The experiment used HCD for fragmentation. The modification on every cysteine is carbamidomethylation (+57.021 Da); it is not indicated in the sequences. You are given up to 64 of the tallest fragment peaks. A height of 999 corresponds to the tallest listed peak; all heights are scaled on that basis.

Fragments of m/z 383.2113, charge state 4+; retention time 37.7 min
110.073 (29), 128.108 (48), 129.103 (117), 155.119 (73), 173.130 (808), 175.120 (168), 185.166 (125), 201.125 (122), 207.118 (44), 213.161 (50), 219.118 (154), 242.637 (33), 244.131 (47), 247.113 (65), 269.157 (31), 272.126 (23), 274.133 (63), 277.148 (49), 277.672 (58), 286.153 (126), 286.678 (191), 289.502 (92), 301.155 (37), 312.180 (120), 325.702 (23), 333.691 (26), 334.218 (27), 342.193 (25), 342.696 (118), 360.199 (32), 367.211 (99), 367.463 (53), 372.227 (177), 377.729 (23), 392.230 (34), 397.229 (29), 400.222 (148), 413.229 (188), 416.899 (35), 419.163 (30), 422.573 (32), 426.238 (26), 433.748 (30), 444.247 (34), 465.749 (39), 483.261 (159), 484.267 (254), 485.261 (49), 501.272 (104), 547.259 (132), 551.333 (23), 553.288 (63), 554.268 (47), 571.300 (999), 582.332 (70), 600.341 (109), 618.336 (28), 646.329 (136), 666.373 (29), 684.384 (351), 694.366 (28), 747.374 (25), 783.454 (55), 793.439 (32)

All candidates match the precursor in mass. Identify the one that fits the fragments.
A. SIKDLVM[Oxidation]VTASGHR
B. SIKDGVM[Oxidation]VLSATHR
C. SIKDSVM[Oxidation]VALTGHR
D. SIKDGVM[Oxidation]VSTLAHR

SIKDGVM[Oxidation]VLSATHR (B). Number of matched b and y ions: 4 for A, 18 for B, 4 for C and 12 for D.

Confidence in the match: firm, 99%
Annotated peaks: 110.073 -> immonium H | 173.130 -> a2 | 175.120 -> y1 | 185.166 -> int(VL-CO) | 201.125 -> b2 | 207.118 -> y3^2 | 213.161 -> int(VL) | 219.118 -> int(VM[Oxidation]-CO) | 242.637 -> y4^2 | 244.131 -> int(KD) | 247.113 -> int(VM[Oxidation]) | 272.126 -> int(DGV) | 277.148 -> y5-H2O^2 | 286.153 -> y5^2 | 301.155 -> int(KDG) | 312.180 -> y2 | 333.691 -> y6-H2O^2 | 342.696 -> y6^2 | 360.199 -> int(M[Oxidation]VL) | 367.211 -> precursor-CH4SO^4 | 367.463 -> precursor-CH4SO^4 isotope | 392.230 -> y7^2 | 400.222 -> int(KDGV) | 413.229 -> y3 | 419.163 -> int(DGVM[Oxidation]) | 426.238 -> b4-H2O | 433.748 -> y8-CH4SO^2 | 444.247 -> b4 | 465.749 -> y8^2 | 483.261 -> b5-H2O | 484.267 -> y4 | 501.272 -> b5 | 553.288 -> y5-H2O | 554.268 -> y5-NH3 | 571.300 -> y5 | 582.332 -> b6-H2O | 600.341 -> b6 | 666.373 -> y6-H2O | 684.384 -> y6 | 747.374 -> b7 | 783.454 -> y7